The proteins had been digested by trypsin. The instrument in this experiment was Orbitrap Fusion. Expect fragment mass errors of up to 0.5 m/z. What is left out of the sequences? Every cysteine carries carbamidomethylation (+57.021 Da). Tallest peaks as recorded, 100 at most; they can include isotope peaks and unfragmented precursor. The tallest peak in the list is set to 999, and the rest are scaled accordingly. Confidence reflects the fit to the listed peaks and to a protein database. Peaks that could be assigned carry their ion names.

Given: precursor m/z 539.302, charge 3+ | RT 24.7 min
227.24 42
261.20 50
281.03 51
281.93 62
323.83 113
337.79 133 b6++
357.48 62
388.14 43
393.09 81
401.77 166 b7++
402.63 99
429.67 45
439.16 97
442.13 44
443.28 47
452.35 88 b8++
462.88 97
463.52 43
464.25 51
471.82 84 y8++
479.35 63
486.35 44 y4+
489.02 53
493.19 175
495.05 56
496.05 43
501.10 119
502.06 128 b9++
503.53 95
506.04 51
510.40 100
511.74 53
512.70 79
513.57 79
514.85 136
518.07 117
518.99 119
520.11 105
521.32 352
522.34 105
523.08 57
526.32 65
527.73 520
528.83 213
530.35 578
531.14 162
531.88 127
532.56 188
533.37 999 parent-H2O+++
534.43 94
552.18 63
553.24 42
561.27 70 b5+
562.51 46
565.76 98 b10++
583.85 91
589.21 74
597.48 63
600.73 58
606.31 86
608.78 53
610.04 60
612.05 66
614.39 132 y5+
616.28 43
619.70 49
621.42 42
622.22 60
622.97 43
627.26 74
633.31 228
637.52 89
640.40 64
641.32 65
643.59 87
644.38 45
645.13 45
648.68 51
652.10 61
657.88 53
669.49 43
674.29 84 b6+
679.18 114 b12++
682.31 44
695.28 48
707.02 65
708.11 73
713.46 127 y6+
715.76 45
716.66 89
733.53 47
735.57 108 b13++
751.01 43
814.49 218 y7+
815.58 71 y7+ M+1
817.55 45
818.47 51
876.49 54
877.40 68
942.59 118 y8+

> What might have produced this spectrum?
DHGHNLQTVQLLIK
Est. probability: 0.99